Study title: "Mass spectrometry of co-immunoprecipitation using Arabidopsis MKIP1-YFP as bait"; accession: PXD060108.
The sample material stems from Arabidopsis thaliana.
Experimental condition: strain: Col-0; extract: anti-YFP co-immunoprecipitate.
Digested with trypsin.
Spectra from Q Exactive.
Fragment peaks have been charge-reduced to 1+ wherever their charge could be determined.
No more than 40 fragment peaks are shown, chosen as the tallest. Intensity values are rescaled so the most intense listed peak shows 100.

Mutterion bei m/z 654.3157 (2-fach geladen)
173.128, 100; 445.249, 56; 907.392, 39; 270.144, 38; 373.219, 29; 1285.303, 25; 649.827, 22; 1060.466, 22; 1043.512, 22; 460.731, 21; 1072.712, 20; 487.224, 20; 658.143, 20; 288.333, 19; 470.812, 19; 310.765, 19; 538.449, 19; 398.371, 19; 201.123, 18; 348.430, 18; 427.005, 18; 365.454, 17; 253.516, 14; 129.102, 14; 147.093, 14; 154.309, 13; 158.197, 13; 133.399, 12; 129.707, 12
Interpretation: SISLANSM[Oxidation]DPTR 0.90
Modifications: oxidation on M8 | Elemental formula: C52H90N16O21S | Calculated mass: 1306.6187 Da | Intensity explained: 36% | Backbone bonds with an ion: 3 of 11 | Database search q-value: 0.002 | Observed mass: 1306.617 Da
Identified fragments:
373.22 → y3
907.39 → y8
201.12 → b2
1043.51 → y10-CH4SO
270.14 → b3-H2O
173.13 → a2